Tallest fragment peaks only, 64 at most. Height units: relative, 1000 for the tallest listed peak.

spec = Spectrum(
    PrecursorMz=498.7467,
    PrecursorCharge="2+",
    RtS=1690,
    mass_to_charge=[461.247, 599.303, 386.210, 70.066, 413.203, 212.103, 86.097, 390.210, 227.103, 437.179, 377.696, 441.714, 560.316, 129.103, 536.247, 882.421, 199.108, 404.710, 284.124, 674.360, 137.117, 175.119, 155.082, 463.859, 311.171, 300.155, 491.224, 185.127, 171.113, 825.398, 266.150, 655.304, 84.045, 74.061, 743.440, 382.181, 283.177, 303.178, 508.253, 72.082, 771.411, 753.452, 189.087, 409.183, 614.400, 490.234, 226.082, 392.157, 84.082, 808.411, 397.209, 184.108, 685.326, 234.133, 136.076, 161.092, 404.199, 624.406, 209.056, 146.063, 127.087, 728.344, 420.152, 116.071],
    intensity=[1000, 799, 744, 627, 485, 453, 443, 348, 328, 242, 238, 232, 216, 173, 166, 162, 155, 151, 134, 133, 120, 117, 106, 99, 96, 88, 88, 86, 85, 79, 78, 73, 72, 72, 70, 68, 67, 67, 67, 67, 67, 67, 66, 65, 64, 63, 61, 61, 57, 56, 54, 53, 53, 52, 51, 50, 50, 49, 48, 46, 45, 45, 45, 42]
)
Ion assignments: y1 +R at 175.119, y2 +Q at 303.178, y3 +S at 390.210, y4 +A at 461.247, y5 +V at 560.316, y6 +N at 674.360, y7 +P at 771.411, y7²⁺ at 386.210, b2 +[Gln->pyro-Glu]-QN at 226.082, b4 +PN at 437.179, b5 +V at 536.247, y7-NH3²⁺ at 377.696, b2-NH3 at 209.056, b4-NH3 at 420.152, a1 at 84.045, a4 at 409.183, a5 at 508.253, precursor-NH3²⁺ at 490.234, int(VA) at 171.113, int(NP-CO) at 184.108, int(NP) at 212.103, int(PNV) at 311.171, Imm-P at 70.066, Imm-V at 72.082
Proposed sequence: [Gln->pyro-Glu]-QNPNVASQR
Estimated confidence: secure
Modifications: cyclisation to pyroglutamate on the N-terminus
Elemental formula: C40H65N15O15
Mass error: +0.4 ppm
Explained intensity: 50%
Order taken from the database: Q1-N2

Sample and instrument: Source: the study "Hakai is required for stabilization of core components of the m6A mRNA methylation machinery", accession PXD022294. Organism: Drosophila melanogaster. Enzyme used for proteolysis: trypsin. The spectra come from Q Exactive Plus, and fragmentation was by HCD.